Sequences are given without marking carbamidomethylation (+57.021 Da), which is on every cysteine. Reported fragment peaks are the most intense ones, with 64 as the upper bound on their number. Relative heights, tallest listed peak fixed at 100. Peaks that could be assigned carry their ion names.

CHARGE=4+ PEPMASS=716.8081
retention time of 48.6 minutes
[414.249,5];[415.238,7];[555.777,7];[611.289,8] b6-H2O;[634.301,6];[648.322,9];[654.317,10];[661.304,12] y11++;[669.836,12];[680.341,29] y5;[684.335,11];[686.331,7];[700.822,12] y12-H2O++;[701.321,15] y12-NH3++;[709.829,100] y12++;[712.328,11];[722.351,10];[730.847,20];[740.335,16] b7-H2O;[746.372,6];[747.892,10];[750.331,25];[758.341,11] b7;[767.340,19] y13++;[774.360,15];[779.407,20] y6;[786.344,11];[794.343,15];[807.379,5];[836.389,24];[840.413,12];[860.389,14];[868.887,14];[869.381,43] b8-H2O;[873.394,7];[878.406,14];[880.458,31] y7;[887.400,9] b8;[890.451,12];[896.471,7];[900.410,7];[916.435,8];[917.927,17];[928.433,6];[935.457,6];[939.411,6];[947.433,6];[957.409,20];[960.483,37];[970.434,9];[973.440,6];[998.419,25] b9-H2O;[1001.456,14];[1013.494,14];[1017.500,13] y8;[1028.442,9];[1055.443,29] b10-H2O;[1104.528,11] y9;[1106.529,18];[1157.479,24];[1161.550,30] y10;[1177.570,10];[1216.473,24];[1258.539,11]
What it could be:
* ETGGQREEEGEEDPCGSHTVYVENR, high
Modified residues: only the fixed ones | Elemental formula: C114H174N36O49S | Calculated mass: 2863.1951 Da | Error: +2.9 ppm | Intensity explained: 44% | Precursor neutral mass: 2863.203 Da | Residues the ladder does not order: E1-E7, E9-E12, Y21-R25

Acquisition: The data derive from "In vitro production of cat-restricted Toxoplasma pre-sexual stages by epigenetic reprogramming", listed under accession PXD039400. The study's record names Homo sapiens and Toxoplasma gondii RH. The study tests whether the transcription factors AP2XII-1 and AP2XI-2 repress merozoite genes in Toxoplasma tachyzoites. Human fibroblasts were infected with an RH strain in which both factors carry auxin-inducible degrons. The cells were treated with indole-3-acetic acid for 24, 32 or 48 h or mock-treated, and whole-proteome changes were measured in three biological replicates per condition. Proteolytic enzyme: trypsin. Data acquired on Q Exactive HF.